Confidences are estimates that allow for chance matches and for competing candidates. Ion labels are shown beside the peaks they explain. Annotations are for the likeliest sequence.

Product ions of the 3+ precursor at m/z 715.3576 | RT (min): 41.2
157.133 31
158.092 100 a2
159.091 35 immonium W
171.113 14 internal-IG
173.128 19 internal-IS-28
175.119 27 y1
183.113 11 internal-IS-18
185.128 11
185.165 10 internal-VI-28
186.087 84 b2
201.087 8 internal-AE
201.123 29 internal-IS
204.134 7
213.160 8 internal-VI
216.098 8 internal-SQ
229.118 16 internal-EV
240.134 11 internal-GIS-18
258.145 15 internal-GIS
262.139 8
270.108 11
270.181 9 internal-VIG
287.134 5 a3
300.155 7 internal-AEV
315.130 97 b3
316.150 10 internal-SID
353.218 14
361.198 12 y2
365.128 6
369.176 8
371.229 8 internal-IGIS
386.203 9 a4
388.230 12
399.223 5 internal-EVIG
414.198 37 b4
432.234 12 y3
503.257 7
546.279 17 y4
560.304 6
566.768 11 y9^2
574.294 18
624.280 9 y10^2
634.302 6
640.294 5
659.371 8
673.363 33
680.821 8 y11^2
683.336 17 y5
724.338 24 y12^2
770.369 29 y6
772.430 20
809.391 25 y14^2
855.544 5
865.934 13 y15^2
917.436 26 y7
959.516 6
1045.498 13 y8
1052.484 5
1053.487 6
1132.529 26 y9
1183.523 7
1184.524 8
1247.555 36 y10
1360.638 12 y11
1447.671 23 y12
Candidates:
1. (+57.02)-GAEVIGISIDSQFSHNAWR	moderate
Measured neutral mass: 2143.051 Da

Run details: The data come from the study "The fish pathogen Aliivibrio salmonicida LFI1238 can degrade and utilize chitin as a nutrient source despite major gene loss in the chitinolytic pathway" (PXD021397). Species of origin: Aliivibrio salmonicida LFI1238. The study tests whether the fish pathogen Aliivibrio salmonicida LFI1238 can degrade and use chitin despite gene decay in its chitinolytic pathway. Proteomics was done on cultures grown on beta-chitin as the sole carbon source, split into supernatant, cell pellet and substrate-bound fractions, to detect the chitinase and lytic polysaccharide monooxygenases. Conditions of this sample: strain: LFI1238; medium: minimal medium with 1% beta-chitin as sole carbon source; time: mid-exponential phase. Enzymatic digestion was performed using trypsin. Instrument: Q Exactive; fragmentation: HCD.